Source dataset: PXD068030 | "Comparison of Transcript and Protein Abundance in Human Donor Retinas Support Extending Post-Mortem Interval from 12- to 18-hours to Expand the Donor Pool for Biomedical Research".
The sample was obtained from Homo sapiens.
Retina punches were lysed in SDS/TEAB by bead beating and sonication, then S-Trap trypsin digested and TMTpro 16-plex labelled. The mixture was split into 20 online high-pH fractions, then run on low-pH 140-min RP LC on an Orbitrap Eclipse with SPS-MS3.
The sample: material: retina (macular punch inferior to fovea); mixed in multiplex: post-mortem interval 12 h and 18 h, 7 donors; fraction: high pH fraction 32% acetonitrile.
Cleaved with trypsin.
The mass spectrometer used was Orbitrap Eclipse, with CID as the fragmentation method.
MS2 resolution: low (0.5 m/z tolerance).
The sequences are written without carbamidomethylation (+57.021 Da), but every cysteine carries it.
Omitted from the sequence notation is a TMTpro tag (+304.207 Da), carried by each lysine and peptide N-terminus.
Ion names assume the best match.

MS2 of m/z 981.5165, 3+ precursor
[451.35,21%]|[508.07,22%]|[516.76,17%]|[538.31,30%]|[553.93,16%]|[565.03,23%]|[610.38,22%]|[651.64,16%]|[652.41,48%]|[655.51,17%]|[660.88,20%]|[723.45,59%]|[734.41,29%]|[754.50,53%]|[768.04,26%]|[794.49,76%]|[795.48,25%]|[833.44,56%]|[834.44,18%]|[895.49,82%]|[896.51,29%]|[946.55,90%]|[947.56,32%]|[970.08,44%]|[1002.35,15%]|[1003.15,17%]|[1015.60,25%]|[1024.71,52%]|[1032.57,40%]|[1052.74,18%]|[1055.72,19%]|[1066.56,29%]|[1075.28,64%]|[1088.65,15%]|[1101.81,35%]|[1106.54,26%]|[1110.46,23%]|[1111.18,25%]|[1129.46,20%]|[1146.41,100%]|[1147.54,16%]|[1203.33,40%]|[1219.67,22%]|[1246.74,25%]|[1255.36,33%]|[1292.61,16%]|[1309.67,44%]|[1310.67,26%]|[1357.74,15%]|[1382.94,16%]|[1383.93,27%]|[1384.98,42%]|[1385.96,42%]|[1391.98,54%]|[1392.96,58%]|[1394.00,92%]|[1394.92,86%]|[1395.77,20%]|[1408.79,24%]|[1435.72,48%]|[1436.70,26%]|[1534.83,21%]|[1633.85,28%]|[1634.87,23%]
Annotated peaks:
- y1, 451.35
- y2, 538.31
- y3, 652.41
- y4, 723.45
- y5, 794.49
- y6, 895.49
- y7, 1032.57
- y7^2, 516.76
- y9, 1309.67
- y9^2, 655.51
- y10, 1408.79
- y11^2, 754.50
- y16^2, 1055.72
- y19^2, 1255.36
- b3, 734.41
- b4, 833.44
- b5, 946.55
- b6, 1106.54
- b6^2, 553.93
- b7, 1219.67
- b7^2, 610.38
- b9, 1435.72
- b10, 1534.83
- b10^2, 768.04
- b11, 1633.85
- b14^2, 1024.71
- b15^2, 1075.28
- b16^2, 1110.46
- b17^2, 1146.41
- b18^2, 1203.33
- b19^2, 1246.74
- b14-H2O^2 or y7-NH3, 1015.60
- y9-NH3 or a8, 1292.61
- y5+i, 795.48
- b4+i, 834.44
- y6+i, 896.51
- b5+i, 947.56
- y9+i, 1310.67
- b9+i, 1436.70
- b11+i, 1634.87
Best match: EWNVICITDVVYNHTAANSK
Conf.: very strong, 99%
Other contenders: none in contention
Mass error: +0.8 ppm | Cleavages seen: 16 of 19 | From protein: Glycogen debranching enzyme (AGL, P35573)